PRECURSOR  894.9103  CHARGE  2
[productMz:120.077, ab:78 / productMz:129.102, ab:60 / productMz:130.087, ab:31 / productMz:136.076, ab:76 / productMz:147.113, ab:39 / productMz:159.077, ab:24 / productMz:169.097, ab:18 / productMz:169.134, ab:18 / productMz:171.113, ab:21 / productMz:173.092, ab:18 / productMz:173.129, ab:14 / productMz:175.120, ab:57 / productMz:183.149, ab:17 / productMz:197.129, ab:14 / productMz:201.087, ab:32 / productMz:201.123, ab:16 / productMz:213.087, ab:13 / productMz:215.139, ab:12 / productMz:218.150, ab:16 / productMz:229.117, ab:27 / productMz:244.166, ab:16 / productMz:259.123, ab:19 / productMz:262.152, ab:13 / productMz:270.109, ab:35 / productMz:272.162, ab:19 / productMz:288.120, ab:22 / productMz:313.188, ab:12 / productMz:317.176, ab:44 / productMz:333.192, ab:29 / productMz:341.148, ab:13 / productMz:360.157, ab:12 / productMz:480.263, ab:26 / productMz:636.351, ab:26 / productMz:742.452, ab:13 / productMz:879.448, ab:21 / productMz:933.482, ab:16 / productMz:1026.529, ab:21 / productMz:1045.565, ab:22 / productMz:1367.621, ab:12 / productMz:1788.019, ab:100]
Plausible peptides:
1. AESAEQM[Oxidation]FGWGVFWK (99%)
Modifications: oxidation on M7
Molecular formula: C84H113N19O23S
Theoretical neutral mass: 1787.7977 Da
Precursor error: +4.6 ppm
Bonds covered: 8 of 14
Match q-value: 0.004
Observed mass: 1787.806 Da
Ion assignments: 129.102: y1-H2O, 147.113: y1, 270.109: b3-H2O, 201.087: b2, 130.087: y1-NH3, 333.192: y2, 636.351: y5, 480.263: y3, 288.120: b3, 879.448: y7, 1026.529: y8, 173.092: a2, 341.148: b4-H2O

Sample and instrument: The sample under study is from Candidatus Methylomirabilis lanthanidiphila. The study asks what gives Methylomirabilis lanthanidiphila its polygonal cell shape and identifies its surface layer (S-layer) protein. S-layer patches were enriched from an anaerobic methane-oxidizing bioreactor enrichment culture by SDS boiling and ultracentrifugation, then digested in solution and analysed by shotgun proteomics, including a check for glycosylation. Sample conditions: material: enriched S-layer patches from bioreactor enrichment culture; medium: nitrite mineral medium with methane; extract: S-layer enrichment (SDS boiling, ultracentrifugation). Digestion protease: trypsin. The experiment used Q Exactive as its mass spectrometer.